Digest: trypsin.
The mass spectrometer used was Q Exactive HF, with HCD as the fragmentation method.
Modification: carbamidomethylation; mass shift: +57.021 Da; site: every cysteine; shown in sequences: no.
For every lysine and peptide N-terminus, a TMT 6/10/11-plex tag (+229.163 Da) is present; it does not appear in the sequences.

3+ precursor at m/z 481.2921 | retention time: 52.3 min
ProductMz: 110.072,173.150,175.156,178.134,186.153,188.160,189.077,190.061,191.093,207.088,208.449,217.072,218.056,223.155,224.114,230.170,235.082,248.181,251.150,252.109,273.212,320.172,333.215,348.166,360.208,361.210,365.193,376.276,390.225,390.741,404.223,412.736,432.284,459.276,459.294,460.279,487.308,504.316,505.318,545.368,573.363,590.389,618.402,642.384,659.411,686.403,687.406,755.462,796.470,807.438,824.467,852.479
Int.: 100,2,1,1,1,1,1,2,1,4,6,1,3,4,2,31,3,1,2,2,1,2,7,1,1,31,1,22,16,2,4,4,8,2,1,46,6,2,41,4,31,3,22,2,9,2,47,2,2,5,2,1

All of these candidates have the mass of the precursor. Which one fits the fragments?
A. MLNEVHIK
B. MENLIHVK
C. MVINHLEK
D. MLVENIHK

The answer is MVINHLEK, option C. The b and y ion matches total 2 for A, 2 for B, 10 for C and 3 for D.

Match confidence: 99%
Ion assignments:
110.072	imm(H)
223.155	internal HL-CO
224.114	internal NH-CO
230.170	tag ion
251.150	internal HL
252.109	internal NH
333.215	a1
361.210	b1
365.193	internal INH
376.276	y1
404.223	b5-NH3++
412.736	b5++
432.284	a2
460.279	b2
487.308	y2-H2O
505.318	y2
545.368	a3
573.363	b3
618.402	y3
659.411	a4
687.406	b4
755.462	y4
796.470	a5
807.438	b5-NH3
824.467	b5
852.479	y5-NH3